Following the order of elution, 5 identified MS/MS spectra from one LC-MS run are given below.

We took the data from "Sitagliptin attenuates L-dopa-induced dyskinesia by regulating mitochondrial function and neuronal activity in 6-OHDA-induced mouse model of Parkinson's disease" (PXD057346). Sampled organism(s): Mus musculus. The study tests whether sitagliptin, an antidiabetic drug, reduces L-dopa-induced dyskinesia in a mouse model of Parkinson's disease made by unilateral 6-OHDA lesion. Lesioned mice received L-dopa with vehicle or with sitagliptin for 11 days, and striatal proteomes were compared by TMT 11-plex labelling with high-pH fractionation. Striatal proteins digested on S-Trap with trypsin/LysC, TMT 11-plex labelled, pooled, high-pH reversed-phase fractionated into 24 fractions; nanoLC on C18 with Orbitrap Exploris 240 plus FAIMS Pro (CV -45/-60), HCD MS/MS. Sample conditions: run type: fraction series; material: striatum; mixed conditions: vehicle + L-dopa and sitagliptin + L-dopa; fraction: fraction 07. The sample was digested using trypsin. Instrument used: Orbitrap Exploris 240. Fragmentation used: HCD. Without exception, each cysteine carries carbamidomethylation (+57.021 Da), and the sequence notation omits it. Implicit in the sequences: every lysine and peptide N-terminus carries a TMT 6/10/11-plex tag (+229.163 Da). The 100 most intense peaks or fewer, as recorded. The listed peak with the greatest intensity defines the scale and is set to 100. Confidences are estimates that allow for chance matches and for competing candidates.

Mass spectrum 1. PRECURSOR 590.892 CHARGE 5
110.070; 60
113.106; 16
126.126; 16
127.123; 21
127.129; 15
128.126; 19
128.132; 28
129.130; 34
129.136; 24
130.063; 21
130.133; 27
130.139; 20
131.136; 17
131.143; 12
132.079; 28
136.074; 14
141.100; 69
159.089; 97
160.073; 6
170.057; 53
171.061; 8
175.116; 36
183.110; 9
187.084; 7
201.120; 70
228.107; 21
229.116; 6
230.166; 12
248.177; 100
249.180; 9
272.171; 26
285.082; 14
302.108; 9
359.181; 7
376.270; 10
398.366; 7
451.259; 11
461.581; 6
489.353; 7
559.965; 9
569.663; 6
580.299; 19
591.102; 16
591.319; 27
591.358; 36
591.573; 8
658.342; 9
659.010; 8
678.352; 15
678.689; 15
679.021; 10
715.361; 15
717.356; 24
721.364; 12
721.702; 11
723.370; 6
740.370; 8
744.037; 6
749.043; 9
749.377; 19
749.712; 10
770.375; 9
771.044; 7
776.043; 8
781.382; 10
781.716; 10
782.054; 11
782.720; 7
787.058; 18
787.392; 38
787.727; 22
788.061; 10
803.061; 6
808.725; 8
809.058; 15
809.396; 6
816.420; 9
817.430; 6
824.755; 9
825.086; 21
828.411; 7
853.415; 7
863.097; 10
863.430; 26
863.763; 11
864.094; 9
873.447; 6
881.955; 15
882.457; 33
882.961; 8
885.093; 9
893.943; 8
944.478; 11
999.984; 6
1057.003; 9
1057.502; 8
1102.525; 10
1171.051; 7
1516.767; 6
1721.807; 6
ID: IWDLNM(+15.99)ENRPVETYQVHEYLR, probability 0.90
Ions assigned: 110.07 immonium H, 126.13 reporter, 127.12 reporter, 127.13 reporter, 128.13 reporter, 128.13 reporter, 129.13 reporter, 129.14 reporter, 130.13 reporter, 130.14 reporter, 131.14 reporter, 131.14 reporter, 136.07 immonium Y, 159.09 immonium W, 175.12 y1+, 230.17 cleaved tag, 359.18 y5++, 451.26 y3+, 580.30 y4+, 717.36 y5+, 816.42 y6+, 817.43 y6+ 13C, 944.48 y7+

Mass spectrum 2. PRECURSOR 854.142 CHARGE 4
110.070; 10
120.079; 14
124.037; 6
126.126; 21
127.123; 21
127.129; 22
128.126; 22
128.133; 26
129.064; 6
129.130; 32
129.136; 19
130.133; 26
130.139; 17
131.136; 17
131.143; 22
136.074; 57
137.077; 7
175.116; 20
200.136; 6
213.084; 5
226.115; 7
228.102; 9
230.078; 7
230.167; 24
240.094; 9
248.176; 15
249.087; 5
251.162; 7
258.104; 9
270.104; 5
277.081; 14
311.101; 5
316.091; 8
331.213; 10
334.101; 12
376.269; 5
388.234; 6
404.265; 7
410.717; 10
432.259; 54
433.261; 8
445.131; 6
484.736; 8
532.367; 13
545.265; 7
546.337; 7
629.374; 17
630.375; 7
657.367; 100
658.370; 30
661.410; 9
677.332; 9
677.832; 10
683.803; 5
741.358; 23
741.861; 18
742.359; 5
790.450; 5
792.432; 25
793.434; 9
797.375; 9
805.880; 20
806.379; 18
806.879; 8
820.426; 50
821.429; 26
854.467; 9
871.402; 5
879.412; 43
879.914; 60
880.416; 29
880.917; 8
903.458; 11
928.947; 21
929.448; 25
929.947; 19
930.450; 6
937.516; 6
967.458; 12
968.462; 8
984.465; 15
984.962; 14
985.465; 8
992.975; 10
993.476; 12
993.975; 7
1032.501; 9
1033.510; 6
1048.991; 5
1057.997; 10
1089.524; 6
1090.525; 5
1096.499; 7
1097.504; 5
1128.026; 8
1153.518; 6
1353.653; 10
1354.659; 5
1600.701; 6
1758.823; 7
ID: TTPQYM(+15.99)EGM(+15.99)EQVFEQCQQFEEKR, probability 0.99
Ions assigned: 120.08 immonium F, 126.13 reporter, 127.12 reporter, 127.13 reporter, 128.13 reporter, 128.13 reporter, 129.13 reporter, 129.14 reporter, 130.13 reporter, 130.14 reporter, 131.14 reporter, 131.14 reporter, 136.07 immonium Y, 137.08 immonium Y 13C, 175.12 y1+, 226.12 PQ internal, 230.17 cleaved tag, 240.09 EQ-H2O internal, 249.09 M(+15.99)E-CO internal, 258.10 EQ internal, 277.08 M(+15.99)E internal, 311.10 YM(+15.99) internal, 316.09 M(+15.99)EG-H2O internal, 331.21 b1+, 334.10 M(+15.99)EG internal, 404.27 a2+, 432.26 b2+, 433.26 b2+ 13C, 532.37 y2+, 629.37 a4+, 630.38 a4+ 13C, 657.37 b4+, 658.37 b4+ 13C, 661.41 y3+, 677.33 y8++, 677.83 y8++ 13C, 741.36 y9++, 741.86 y9++ 13C, 742.36 y9++ 13C2, 790.45 y4+, 792.43 a5+, 793.43 a5+ 13C, 797.38 y10-NH3++, 805.88 y10++, 806.38 y10++ 13C, 806.88 y10++ 13C2, 820.43 b5+, 821.43 b5+ 13C, 879.41 y11++, 879.91 y11++ 13C, 880.42 y11++ 13C2, 880.92 y11++ 13C3, 903.46 b6-CH4SO+, 928.95 y12++, 929.45 y12++ 13C, 929.95 y12++ 13C2, 930.45 y12++ 13C3, 937.52 y5+, 967.46 b6+, 968.46 b6+ 13C, 984.47 y13-NH3++, 984.96 y13-NH3++ 13C, 985.47 y13-NH3++ 13C2, 992.98 y13++, 993.48 y13++ 13C, 993.98 y13++ 13C2, 1032.50 b7-CH4SO+, 1033.51 b7-CH4SO+ 13C, 1048.99 y14-NH3++, 1089.52 b8-CH4SO+, 1090.53 b8-CH4SO+ 13C, 1096.50 b7+, 1097.50 b7+ 13C, 1153.52 b8+, 1353.65 y8+, 1354.66 y8+ 13C

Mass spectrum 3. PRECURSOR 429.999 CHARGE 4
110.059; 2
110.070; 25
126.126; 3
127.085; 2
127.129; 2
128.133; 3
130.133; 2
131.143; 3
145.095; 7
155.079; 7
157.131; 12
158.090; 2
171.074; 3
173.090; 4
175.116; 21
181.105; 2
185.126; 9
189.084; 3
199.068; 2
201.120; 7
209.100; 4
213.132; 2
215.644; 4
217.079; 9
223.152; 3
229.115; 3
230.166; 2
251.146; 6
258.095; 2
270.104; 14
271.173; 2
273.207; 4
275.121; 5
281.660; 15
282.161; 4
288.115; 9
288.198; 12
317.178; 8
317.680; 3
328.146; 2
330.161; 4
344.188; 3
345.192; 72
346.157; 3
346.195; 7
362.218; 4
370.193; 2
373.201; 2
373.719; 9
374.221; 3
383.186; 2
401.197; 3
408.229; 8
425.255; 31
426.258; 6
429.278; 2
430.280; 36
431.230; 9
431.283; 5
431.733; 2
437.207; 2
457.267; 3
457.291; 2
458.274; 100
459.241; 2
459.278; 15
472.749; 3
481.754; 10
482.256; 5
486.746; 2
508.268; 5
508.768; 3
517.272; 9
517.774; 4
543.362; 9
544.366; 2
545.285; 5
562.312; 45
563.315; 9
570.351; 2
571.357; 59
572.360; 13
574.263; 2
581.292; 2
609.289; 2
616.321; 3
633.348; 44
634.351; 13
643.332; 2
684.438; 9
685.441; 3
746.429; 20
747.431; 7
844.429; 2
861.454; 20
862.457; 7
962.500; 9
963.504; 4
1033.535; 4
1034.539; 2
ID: DIILATDLAHHLR, probability 0.99
Ions assigned: 110.07 immonium H, 126.13 reporter, 127.13 reporter, 128.13 reporter, 130.13 reporter, 131.14 reporter, 145.10 AT-CO internal, 155.08 AT-H2O internal, 157.13 LA-CO internal, 158.09 y1-NH3+, 173.09 AT internal, 175.12 y1+, 181.11 AH-CO internal, 185.13 LA internal, 189.08 TD-CO internal, 199.07 TD-H2O internal, 201.12 DL-CO internal, 209.10 AH internal, 213.13 y3++, 217.08 TD internal, 223.15 HL-CO internal, 229.12 DL internal, 230.17 cleaved tag, 251.15 HL internal, 270.10 ATD-H2O internal, 271.17 y2-NH3+, 275.12 HH internal, 281.66 y4++, 282.16 y4++ 13C, 288.12 ATD internal, 288.20 y2+, 317.18 y5++, 317.68 y5++ 13C, 330.16 TDL internal, 345.19 b1+, 346.16 AHH internal, 346.20 b1+ 13C, 373.72 y6++, 374.22 y6++ 13C, 401.20 LATD internal, 408.23 y3-NH3+, 425.26 y3+, 426.26 y3+ 13C, 437.21 DLAH internal, 458.27 b2+, 459.24 LAHH internal, 459.28 b2+ 13C, 472.75 y8-H2O++, 481.75 y8++, 482.26 y8++ 13C, 508.27 y9-H2O++, 508.77 y9-H2O++ 13C, 517.27 y9++, 517.77 y9++ 13C, 543.36 a3+, 544.37 a3+ 13C, 545.29 y4-NH3+, 562.31 y4+, 563.32 y4+ 13C, 571.36 b3+, 572.36 b3+ 13C, 616.32 y5-NH3+, 633.35 y5+, 634.35 y5+ 13C, 684.44 b4+, 685.44 b4+ 13C, 746.43 y6+, 747.43 y6+ 13C, 844.43 y7-NH3+, 861.45 y7+, 862.46 y7+ 13C, 962.50 y8+, 963.50 y8+ 13C, 1033.54 y9+, 1034.54 y9+ 13C

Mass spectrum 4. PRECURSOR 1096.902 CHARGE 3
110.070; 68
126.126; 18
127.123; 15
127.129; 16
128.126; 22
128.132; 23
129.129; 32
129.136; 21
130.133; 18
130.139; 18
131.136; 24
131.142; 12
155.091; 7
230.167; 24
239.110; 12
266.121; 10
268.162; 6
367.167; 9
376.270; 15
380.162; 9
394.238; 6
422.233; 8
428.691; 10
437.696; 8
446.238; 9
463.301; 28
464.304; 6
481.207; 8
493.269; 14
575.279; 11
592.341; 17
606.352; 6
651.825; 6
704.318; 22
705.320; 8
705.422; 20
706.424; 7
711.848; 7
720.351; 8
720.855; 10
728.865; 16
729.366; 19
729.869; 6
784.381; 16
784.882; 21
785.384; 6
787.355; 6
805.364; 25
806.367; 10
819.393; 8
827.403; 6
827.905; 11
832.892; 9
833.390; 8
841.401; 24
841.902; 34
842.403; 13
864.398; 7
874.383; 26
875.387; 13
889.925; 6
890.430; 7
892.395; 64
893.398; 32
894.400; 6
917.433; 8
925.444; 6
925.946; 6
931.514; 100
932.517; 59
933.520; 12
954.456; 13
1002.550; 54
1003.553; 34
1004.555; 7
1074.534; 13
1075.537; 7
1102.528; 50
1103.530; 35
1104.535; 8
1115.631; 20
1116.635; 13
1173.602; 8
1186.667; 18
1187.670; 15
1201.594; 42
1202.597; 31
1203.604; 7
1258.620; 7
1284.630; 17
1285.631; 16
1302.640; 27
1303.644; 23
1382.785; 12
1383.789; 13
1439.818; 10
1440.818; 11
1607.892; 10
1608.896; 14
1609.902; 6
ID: SEEETSPLVTHQNPAGPVAIAPELESK, probability 0.99
Ions assigned: 110.07 immonium H, 126.13 reporter, 127.12 reporter, 127.13 reporter, 128.13 reporter, 128.13 reporter, 129.13 reporter, 129.14 reporter, 130.13 reporter, 130.14 reporter, 131.14 reporter, 131.14 reporter, 230.17 cleaved tag, 239.11 TH internal, 266.12 HQ internal, 268.16 PVA internal, 367.17 THQ internal, 376.27 y1+, 380.16 HQN internal, 422.23 PAGPV internal, 446.24 b2+, 463.30 y2+, 464.30 y2+ 13C, 481.21 THQN internal, 493.27 y7-NH3++, 575.28 b3+, 592.34 y3+, 704.32 b4+, 705.32 b4+ 13C, 705.42 y4+, 706.42 y4+ 13C, 720.35 b11++, 720.86 b11++ 13C, 784.38 b12++, 784.88 b12++ 13C, 785.38 b12++ 13C2, 787.36 b5-H2O+, 805.36 b5+, 806.37 b5+ 13C, 832.89 b13-NH3++, 833.39 b13-NH3++ 13C, 841.40 b13++, 841.90 b13++ 13C, 842.40 b13++ 13C2, 864.40 a6+, 874.38 b6-H2O+, 875.39 b6-H2O+ 13C, 889.93 b14++, 890.43 b14++ 13C, 892.40 b6+, 893.40 b6+ 13C, 894.40 b6+ 13C2, 925.44 b15++, 925.95 b15++ 13C, 931.51 y6+, 932.52 y6+ 13C, 933.52 y6+ 13C2, 1002.55 y7+, 1003.55 y7+ 13C, 1004.56 y7+ 13C2, 1074.53 a8+, 1075.54 a8+ 13C, 1102.53 b8+, 1103.53 b8+ 13C, 1104.54 b8+ 13C2, 1115.63 y8+, 1116.64 y8+ 13C, 1173.60 a9+, 1186.67 y9+, 1187.67 y9+ 13C, 1201.59 b9+, 1202.60 b9+ 13C, 1203.60 b9+ 13C2, 1284.63 b10-H2O+, 1285.63 b10-H2O+ 13C, 1302.64 b10+, 1303.64 b10+ 13C, 1382.79 y11+, 1383.79 y11+ 13C, 1439.82 y12+, 1440.82 y12+ 13C, 1607.89 y14+, 1608.90 y14+ 13C, 1609.90 y14+ 13C2

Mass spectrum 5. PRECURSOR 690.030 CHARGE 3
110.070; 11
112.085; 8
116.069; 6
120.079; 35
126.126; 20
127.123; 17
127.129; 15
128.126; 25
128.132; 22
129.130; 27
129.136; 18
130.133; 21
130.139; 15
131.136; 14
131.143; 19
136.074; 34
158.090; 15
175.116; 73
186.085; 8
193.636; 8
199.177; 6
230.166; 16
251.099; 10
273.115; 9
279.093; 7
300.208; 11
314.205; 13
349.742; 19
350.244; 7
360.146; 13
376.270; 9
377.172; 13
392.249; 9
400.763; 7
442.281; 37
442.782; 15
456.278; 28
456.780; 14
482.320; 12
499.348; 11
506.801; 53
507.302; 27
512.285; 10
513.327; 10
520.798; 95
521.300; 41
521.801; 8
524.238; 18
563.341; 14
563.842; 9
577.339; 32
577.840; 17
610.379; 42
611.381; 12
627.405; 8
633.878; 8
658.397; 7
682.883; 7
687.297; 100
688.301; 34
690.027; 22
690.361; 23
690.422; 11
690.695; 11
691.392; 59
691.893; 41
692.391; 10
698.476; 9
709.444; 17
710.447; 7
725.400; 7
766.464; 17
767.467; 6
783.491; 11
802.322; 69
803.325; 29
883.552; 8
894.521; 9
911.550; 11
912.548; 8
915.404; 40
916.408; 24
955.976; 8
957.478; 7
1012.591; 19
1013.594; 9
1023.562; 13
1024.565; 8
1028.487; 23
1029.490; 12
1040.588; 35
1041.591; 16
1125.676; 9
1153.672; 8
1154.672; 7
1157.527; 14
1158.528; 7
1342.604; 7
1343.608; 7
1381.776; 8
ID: RLQVGQELIDYFSDR, probability 0.99
Ions assigned: 112.09 immonium R-NH3, 120.08 immonium F, 126.13 reporter, 127.12 reporter, 127.13 reporter, 128.13 reporter, 128.13 reporter, 129.13 reporter, 129.14 reporter, 130.13 reporter, 130.14 reporter, 131.14 reporter, 131.14 reporter, 136.07 immonium Y, 158.09 y1-NH3+, 175.12 y1+, 186.09 GQ internal, 193.64 b1++, 230.17 cleaved tag, 251.10 DY-CO internal, 273.12 y2-NH3+, 279.09 DY internal, 314.21 b3++, 360.15 y3-NH3+, 377.17 y3+, 392.25 b5++, 456.28 b6++, 456.78 b6++ 13C, 482.32 b2-NH3+, 499.35 b2+, 512.29 b7-NH3++, 520.80 b7++, 521.30 b7++ 13C, 521.80 b7++ 13C2, 524.24 y4+, 577.34 b8++, 577.84 b8++ 13C, 610.38 b3-NH3+, 611.38 b3-NH3+ 13C, 627.41 b3+, 633.88 b9++, 682.88 b10-NH3++, 687.30 y5+, 688.30 y5+ 13C, 690.03 parent+++, 690.36 parent+++ 13C, 690.70 parent+++ 13C2, 709.44 b4-NH3+, 710.45 b4-NH3+ 13C, 766.46 b5-NH3+, 767.47 b5-NH3+ 13C, 783.49 b5+, 802.32 y6+, 803.33 y6+ 13C, 883.55 a6+, 894.52 b6-NH3+, 911.55 b6+, 912.55 b6+ 13C, 915.40 y7+, 916.41 y7+ 13C, 1012.59 a7+, 1013.59 a7+ 13C, 1023.56 b7-NH3+, 1024.57 b7-NH3+ 13C, 1028.49 y8+, 1029.49 y8+ 13C, 1040.59 b7+, 1041.59 b7+ 13C, 1125.68 a8+, 1153.67 b8+, 1154.67 b8+ 13C, 1157.53 y9+, 1158.53 y9+ 13C, 1342.60 y11+, 1343.61 y11+ 13C, 1381.78 b10+